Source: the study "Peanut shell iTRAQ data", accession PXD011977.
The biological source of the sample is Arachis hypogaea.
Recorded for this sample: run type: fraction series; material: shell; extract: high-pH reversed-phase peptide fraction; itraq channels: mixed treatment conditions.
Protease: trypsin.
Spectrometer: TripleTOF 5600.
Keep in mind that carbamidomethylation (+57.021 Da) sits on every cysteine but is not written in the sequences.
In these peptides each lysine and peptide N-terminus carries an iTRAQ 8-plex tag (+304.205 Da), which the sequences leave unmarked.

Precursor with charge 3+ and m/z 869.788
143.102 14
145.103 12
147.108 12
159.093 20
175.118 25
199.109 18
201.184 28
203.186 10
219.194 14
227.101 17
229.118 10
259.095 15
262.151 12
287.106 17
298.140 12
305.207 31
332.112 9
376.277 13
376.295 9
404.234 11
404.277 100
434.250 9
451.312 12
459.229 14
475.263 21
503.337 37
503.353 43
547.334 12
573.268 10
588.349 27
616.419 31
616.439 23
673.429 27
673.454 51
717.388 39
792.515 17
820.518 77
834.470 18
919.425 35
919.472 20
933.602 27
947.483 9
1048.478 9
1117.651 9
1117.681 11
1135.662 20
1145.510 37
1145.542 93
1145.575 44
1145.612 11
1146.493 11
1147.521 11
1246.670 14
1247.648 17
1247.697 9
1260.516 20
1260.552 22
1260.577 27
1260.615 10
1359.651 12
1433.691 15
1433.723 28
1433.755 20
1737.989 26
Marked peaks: 175.118 -> y1, 262.151 -> y2, 475.263 -> y5, 588.349 -> y6, 717.388 -> y7, 1048.478 -> y10, 1145.542 -> y11, 573.268 -> y11²⁺, 1260.577 -> y12, 1359.651 -> y13, 404.277 -> b1, 503.353 -> b2, 616.439 -> b3, 673.454 -> b4, 820.518 -> b5, 933.602 -> b6, 1135.662 -> b8, 1117.651 -> b8-H2O, 199.109 -> PE-CO internal, 227.101 -> PE internal, 229.118 -> LN(deam) internal
Possible peptides:
- VVLGFLN(deam)SLVDPESDELAAASR (95%)
Mods: deamidation on N7; Formula: C108[13C]7H187N28[15N]O39; Monoisotopic mass: 2606.3746 Da; Explained intensity: 46%; Backbone bonds with an ion: 16 of 21; Protein match: Protein disulfide-isomerase (Ahy_A08g039303, A0A445BVW9)